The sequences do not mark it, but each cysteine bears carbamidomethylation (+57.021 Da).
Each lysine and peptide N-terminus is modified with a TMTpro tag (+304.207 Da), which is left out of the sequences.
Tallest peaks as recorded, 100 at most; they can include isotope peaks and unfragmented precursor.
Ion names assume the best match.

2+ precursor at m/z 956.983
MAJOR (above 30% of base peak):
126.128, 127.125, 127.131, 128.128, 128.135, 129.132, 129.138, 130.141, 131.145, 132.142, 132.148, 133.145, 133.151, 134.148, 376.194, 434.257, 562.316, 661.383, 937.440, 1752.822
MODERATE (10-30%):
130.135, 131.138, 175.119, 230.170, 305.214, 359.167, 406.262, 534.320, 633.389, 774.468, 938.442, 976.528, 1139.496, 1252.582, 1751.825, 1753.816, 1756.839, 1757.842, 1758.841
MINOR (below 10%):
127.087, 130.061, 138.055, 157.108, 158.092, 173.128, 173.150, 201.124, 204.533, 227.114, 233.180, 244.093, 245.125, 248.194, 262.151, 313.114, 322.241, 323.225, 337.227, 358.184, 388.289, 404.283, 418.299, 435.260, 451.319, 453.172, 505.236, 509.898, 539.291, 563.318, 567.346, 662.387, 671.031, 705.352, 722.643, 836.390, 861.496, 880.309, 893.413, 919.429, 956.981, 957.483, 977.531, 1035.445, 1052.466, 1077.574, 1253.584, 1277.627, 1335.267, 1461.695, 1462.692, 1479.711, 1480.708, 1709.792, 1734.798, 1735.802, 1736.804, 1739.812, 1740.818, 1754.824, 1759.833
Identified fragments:
175.119,y1
262.151,y2
376.194,y3
505.236,y4
705.352,y6
836.390,y7
937.440,y8
1052.466,y9
1139.496,y10
1252.582,y11
1479.711,y13
434.257,b1
562.316,b2
661.383,b3
774.468,b4
861.496,b5
976.528,b6
1077.574,b7
157.108,y1-H2O
158.092,y1-NH3
245.125,y2-NH3
358.184,y3-H2O
359.167,y3-NH3
919.429,y8-H2O
1035.445,y9-NH3
1461.695,y13-H2O
1462.692,y13-NH3
1277.627,b9-H2O
406.262,a1
534.320,a2
633.389,a3
956.981,precursor²⁺
173.128,LS-CO internal
201.124,LS internal
244.093,EN internal
305.214,intact tag
126.128,tag reporter
127.125,tag reporter
127.131,tag reporter
128.128,tag reporter
128.135,tag reporter
129.132,tag reporter
129.138,tag reporter
130.135,tag reporter
130.141,tag reporter
131.138,tag reporter
131.145,tag reporter
132.142,tag reporter
132.148,tag reporter
133.145,tag reporter
133.151,tag reporter
134.148,tag reporter
435.260,b1 13C
563.318,b2 13C
662.387,b3 13C
938.442,y8 13C
957.483,precursor²⁺ 13C
977.531,b6 13C
1253.584,y11 13C
1480.708,y13 13C
Plausible peptides:
1) EQVLSDTMSLENSR: 99%
Elemental formula: C72[13C]7H134N20[15N]2O30S | Explained intensity: 83%

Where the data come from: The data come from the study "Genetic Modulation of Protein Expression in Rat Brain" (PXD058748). The biological material was derived from Rattus norvegicus. Sample conditions: material: whole brain. Proteins were digested with trypsin. The spectra come from Orbitrap Fusion, and fragmentation was by HCD.